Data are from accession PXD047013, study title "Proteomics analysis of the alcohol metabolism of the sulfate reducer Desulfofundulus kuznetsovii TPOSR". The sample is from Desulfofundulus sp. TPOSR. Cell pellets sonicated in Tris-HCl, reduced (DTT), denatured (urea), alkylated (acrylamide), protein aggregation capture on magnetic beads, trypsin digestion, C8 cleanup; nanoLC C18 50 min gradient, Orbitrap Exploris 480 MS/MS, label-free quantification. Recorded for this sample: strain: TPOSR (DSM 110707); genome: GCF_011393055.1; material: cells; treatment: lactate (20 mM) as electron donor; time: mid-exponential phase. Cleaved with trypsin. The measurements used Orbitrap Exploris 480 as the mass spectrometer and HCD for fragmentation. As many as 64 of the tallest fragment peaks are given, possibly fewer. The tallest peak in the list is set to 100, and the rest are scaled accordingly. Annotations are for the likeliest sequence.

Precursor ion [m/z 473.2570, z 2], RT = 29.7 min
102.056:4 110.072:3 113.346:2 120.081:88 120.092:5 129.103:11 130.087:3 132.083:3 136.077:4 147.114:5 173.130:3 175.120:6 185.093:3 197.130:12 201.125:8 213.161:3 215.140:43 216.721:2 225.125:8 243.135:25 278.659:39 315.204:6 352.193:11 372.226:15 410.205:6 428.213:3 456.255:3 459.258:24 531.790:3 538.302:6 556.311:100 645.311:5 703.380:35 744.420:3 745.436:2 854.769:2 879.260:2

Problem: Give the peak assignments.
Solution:
- 147.114: y1 +K
- 315.204: y3 +PA
- 372.226: y4 +G
- 459.258: y5 +S
- 556.311: y6 +P
- 278.659: y6++
- 703.380: y7 +F
- 352.193: y7++
- 243.135: b2 +EL
- 129.103: y1-H2O
- 130.087: y1-NH3
- 201.125: y2-NH3
- 538.302: y6-H2O
- 225.125: b2-H2O
- 102.056: a1
- 215.140: a2
- 185.093: PS internal
- 410.205: PSGPA internal
- 120.081: Imm-F

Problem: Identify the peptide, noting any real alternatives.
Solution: {"ELFPSGPAK": "99%"}

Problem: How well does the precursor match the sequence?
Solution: Computed m/z 473.2556, giving +2.9 ppm error.